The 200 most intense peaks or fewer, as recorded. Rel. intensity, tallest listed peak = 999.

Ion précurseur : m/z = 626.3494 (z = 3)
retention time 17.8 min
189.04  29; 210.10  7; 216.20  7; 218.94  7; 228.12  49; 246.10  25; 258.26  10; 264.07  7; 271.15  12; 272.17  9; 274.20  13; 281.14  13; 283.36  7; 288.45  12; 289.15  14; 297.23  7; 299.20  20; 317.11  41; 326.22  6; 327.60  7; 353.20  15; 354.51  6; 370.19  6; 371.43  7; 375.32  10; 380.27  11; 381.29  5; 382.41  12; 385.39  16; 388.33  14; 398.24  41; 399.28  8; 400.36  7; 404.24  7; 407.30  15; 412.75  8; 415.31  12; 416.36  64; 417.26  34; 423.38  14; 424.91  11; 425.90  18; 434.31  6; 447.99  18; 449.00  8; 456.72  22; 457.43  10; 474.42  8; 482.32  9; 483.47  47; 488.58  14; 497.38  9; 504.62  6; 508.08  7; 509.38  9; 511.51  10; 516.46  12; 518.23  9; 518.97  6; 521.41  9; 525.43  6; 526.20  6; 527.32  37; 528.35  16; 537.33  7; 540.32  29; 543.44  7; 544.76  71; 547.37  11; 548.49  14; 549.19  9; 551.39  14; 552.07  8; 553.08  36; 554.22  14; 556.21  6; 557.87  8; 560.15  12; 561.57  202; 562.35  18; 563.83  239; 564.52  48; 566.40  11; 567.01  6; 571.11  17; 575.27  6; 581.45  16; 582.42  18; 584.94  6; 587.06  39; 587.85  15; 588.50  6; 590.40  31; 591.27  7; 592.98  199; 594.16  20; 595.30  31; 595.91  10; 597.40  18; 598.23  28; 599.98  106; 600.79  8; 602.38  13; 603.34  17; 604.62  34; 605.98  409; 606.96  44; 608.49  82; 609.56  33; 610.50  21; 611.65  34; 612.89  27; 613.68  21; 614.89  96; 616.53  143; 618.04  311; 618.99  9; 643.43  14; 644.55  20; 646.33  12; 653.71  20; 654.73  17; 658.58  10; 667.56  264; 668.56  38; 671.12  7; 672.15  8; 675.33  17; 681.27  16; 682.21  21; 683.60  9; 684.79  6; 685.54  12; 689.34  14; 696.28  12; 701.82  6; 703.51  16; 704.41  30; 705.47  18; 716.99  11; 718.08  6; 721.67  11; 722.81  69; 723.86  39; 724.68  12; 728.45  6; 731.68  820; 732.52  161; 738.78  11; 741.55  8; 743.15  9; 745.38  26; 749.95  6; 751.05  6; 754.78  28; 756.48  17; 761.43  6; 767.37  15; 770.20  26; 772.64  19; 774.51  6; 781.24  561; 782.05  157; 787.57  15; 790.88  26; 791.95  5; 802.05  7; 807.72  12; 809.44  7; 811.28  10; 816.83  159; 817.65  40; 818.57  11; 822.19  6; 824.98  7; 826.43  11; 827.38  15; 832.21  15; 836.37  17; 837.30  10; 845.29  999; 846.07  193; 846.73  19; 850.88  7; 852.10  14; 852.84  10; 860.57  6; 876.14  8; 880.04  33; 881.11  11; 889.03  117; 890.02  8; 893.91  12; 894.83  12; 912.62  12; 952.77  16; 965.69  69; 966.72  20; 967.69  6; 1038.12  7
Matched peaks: 246.10 (b3) | 416.36 (b5) | 483.47 (y8 2+) | 561.57 (y9 2+) | 563.83 (y15 3+) | 592.98 (y16 3+) | 618.04 (y10 2+) | 667.56 (y11 2+) | 731.68 (y12 2+) | 781.24 (y13 2+) | 816.83 (y14 2+) | 845.29 (y15 2+) | 965.69 (y8) | 966.72 (y8 M+1)
Proposed sequence: TSGAVQVLRPSQHVLER
Confidence: secure, 99%
Mods: none
Formula: C80H137N27O25
Monoisotopic mass: 1876.0279 Da
Error: -0.8 ppm
Bonds covered: 9 of 16
Neutral mass: 1876.026 Da

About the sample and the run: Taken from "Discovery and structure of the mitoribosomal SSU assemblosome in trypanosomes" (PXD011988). The sample under study is from Trypanosoma brucei brucei TREU927. Sample details: strain: TREU927; material: affinity-purified mitoribosomal small subunit assembly intermediate. Proteins were proteolysed with trypsin. Spectrometer: LTQ Orbitrap Elite. Fragment tolerance: 0.5 m/z.